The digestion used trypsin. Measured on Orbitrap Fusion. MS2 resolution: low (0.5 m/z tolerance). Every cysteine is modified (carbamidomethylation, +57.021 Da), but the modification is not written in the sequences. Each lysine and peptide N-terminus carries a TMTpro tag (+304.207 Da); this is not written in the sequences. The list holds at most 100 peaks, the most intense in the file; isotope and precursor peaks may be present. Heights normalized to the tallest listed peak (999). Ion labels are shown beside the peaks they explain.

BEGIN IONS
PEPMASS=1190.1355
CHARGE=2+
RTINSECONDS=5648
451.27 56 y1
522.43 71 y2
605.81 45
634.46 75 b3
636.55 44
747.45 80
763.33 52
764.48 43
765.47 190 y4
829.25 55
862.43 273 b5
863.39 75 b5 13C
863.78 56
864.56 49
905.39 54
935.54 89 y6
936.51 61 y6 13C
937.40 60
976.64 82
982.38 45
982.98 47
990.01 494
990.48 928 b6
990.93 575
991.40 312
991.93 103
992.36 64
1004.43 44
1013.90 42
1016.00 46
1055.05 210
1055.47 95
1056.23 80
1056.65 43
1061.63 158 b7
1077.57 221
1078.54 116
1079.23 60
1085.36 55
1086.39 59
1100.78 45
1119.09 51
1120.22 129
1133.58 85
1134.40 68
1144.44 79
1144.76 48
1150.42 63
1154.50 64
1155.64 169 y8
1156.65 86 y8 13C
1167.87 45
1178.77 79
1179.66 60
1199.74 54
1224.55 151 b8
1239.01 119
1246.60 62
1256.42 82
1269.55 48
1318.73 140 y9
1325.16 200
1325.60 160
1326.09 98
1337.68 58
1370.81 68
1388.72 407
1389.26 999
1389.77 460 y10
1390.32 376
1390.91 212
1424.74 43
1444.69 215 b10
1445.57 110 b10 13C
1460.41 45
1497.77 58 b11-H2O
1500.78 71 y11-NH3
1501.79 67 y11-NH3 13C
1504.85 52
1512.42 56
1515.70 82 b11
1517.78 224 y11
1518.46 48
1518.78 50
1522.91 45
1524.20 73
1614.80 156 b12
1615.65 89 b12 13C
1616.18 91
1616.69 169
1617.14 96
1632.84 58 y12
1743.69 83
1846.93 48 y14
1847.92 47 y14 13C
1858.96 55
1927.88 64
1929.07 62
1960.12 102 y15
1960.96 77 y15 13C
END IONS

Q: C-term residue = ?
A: The residue is lysine (K).

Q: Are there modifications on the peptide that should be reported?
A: Modifications to report: none.

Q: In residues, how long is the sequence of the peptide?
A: It contains 16 residues.

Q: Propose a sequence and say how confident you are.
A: DLTLDQAYGYAVENAK
Est. probability: 0.99

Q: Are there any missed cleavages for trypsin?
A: None present.

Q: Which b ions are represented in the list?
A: b3, b5, b6, b7, b8, b10, b11 and b12.

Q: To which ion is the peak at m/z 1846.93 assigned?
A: What appears at m/z 1846.93 is y14, namely the last 14 residues (TLDQAYGYAVENAK), charge 1+.

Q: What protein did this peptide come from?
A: Tryptophan--tRNA ligase, cytoplasmic (WARS1, F6QVM3), residues 209 to 224 (shared; other genes: 2).